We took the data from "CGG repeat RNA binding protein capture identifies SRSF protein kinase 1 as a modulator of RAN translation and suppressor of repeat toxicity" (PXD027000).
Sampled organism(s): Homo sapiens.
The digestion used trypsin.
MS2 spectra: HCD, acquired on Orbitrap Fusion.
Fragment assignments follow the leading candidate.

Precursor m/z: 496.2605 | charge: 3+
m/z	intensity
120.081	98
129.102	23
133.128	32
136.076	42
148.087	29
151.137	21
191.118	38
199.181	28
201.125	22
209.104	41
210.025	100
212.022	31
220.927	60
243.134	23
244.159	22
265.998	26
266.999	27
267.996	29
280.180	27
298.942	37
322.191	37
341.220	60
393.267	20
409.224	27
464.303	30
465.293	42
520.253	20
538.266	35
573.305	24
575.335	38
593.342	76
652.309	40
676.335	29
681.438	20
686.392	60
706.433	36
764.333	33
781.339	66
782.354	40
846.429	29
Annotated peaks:
ion	m/z
y5	593.34
b7	781.34
b2	209.10
b6	652.31
y5-H2O	575.34
b3	322.19
y6	706.43
b5	538.27
b7-NH3	764.33
y1-H2O	133.13
y4	464.30
b4	409.22
y2	280.18
y1	151.14
y3	393.27
b5-H2O	520.25
What it could be:
1. AHLSENELEALEK[+4.0251]	0.99
Monoisotopic mass: 1485.7613 Da; Mass error: -1.1 ppm; Share of listed intensity explained: 38%; Bond coverage: 11 of 12; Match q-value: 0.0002